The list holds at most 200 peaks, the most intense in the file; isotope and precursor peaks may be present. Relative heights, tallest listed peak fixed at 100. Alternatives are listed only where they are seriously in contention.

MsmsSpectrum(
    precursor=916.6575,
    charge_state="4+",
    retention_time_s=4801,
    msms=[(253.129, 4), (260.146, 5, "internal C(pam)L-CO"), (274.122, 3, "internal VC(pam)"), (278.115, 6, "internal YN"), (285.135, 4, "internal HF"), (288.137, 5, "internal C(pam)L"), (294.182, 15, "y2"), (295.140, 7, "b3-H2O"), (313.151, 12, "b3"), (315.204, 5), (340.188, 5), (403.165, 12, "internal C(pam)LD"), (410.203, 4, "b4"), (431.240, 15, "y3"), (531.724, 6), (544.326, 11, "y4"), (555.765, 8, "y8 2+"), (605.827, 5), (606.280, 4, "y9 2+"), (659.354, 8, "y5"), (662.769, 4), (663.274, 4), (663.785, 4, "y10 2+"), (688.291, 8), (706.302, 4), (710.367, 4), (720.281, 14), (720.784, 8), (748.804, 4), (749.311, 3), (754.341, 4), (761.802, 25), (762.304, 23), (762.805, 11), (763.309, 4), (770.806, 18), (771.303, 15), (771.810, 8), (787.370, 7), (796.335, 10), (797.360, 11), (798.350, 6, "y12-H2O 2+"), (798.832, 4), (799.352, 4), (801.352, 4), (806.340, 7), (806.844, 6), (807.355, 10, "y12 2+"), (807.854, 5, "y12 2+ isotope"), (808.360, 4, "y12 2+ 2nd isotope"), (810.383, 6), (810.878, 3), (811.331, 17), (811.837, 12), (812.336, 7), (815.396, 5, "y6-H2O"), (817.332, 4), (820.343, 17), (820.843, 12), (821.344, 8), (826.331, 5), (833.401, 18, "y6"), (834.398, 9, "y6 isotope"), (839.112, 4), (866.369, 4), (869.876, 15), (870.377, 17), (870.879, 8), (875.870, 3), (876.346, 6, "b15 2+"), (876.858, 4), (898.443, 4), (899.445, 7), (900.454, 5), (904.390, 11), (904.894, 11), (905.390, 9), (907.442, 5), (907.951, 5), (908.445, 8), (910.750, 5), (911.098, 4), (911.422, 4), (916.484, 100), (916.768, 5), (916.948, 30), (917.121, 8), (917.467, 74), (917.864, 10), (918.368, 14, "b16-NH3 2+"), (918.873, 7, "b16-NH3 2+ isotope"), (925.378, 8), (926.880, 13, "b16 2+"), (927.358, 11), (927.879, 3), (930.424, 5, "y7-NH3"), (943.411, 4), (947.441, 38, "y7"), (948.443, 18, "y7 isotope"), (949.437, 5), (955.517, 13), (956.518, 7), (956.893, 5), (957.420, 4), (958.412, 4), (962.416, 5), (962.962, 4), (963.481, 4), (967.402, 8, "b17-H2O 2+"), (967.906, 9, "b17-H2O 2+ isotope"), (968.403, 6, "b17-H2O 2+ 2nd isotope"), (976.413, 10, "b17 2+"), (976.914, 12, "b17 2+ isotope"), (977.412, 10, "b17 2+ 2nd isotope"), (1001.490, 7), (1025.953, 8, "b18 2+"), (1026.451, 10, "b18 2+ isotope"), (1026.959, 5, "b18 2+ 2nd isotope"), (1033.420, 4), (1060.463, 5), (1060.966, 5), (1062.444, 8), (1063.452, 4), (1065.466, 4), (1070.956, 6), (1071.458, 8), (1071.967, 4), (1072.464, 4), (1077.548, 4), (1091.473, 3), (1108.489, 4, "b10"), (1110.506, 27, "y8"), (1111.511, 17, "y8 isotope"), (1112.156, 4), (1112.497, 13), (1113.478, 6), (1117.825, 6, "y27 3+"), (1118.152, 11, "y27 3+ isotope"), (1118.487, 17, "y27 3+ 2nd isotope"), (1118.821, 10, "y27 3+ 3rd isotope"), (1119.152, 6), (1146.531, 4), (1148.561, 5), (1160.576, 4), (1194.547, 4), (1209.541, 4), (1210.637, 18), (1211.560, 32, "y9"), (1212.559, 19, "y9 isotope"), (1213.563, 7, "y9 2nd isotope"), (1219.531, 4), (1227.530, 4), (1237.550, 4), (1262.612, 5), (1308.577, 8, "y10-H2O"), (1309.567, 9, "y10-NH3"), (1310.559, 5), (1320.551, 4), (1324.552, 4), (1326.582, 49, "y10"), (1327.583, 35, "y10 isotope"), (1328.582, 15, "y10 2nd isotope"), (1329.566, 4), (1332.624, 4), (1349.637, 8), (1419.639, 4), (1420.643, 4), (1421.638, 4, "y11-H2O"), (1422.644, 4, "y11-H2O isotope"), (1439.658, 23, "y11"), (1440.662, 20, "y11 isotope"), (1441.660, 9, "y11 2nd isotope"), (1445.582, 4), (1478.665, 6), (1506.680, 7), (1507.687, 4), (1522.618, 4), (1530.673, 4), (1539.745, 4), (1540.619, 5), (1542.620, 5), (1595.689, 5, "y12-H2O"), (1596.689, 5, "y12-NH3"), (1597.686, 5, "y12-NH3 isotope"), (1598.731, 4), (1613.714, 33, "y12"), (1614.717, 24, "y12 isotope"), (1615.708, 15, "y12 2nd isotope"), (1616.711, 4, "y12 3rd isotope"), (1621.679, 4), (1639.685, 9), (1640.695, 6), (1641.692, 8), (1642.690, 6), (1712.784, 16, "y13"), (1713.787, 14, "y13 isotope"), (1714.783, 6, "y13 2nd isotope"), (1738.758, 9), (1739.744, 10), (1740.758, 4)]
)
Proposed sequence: SPQPPVEEEDEHFDDTVVC(pam)LDTYNC(pam)DLHFK
Assignment confidence: very strong, 99%
Lower-ranked matches: n/a
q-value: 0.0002
Observed mass: 3662.601 Da
Order not shown by the fragments: S1-Q3, P5-D10, E11-D15, F29-K30

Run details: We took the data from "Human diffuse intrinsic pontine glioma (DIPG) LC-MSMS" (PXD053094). Source species: Homo sapiens. Recorded for this sample: material: anti-Flag immunoprecipitate from whole-cell lysate; extract: Flag affinity pull-down, SDS-PAGE gel bands. The digest was prepared with trypsin. Mass spectrometer: Q Exactive HF. Fragmentation method: HCD.